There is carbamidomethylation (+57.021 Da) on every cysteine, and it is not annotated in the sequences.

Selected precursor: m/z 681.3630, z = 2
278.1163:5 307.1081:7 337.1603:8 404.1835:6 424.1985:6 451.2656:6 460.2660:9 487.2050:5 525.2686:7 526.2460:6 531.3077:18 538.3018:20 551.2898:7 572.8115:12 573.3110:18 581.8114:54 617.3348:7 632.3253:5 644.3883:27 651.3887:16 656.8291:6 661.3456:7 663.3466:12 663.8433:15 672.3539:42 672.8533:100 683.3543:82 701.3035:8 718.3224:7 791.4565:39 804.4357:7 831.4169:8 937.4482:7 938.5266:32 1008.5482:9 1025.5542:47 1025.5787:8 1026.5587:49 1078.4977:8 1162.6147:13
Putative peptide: no peptide assigned

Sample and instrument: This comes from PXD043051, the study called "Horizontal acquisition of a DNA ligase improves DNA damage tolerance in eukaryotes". Organism: Adineta vaga. Conditions of this sample: material: whole animal soluble protein extract. The digest was prepared with trypsin. For these measurements the instrument was timsTOF Pro.